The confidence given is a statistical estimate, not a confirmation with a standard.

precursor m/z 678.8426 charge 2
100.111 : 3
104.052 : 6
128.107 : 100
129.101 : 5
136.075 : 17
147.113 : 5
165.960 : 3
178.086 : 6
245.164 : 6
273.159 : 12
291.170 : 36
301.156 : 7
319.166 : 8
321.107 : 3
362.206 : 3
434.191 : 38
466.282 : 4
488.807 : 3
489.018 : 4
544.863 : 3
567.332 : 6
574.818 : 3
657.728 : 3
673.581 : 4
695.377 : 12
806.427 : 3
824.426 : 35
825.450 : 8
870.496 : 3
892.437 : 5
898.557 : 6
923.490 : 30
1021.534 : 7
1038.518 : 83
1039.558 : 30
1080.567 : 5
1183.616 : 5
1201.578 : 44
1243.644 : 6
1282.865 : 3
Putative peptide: [+42.0106]-IYDVEQTRYK (99%)
Modifications: acetylation on the N-terminus
Explained intensity: 75%
Bond coverage: 8 of 9
Measured neutral mass: 1355.671 Da
Residues whose order the peaks leave open: R8-Y9
Annotated peaks:
- a1, 128.11
- y8, 1038.52
- y9, 1201.58
- b3, 434.19
- a2, 291.17
- y6, 824.43
- y7, 923.49
- Imm-Y, 136.08
- y5, 695.38
- b2, 319.17
- b2-H2O, 301.16
- y4, 567.33
- y1, 147.11
- y1-H2O, 129.10
- y3, 466.28
- y6-H2O, 806.43

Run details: The material is from Homo sapiens. Proteins were subjected to digestion with trypsin. MS/MS fragmentation: HCD.